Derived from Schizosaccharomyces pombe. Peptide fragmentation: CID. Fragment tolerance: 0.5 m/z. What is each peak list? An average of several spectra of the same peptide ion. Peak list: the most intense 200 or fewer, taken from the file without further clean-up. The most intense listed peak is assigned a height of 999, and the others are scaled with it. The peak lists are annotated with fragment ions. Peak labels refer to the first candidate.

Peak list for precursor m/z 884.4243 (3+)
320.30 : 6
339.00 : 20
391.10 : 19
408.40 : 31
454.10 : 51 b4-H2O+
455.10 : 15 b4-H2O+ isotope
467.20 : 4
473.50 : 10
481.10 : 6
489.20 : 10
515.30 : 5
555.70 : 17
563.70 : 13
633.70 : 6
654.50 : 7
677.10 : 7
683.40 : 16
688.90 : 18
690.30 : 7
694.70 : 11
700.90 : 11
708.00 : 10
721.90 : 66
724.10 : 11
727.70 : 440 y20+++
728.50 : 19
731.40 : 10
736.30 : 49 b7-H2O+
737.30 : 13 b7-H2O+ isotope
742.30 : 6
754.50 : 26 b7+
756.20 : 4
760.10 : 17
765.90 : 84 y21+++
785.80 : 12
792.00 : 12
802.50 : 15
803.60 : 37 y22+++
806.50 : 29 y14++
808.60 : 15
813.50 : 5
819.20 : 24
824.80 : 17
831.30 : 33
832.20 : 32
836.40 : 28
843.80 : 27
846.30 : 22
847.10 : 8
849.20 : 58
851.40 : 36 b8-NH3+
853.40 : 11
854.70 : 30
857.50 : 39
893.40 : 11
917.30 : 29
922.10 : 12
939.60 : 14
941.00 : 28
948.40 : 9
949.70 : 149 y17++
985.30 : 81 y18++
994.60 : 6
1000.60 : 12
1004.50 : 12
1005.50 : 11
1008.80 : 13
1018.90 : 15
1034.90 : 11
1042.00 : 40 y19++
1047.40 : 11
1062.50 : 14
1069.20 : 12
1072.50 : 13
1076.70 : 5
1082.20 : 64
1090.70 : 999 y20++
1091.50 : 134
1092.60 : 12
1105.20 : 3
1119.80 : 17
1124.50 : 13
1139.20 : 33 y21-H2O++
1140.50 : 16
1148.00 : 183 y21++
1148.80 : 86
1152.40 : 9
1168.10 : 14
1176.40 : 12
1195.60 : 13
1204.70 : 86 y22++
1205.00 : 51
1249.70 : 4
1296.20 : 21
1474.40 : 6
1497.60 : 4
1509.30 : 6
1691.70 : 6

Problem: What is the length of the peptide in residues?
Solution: It has 24 residues.

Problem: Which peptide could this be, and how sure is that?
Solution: ENLDPNANATDEEIWHALEAASLK
Confidence: 0.99
Lower-ranked matches: none

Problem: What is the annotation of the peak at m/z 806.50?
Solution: Identity of m/z 806.50: y14++ - the last 14 residues (DEEIWHALEAASLK), charge 2+.

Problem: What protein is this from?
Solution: ATP-binding cassette transporter abc2 (abc2, Q10185), residues 1332 to 1355.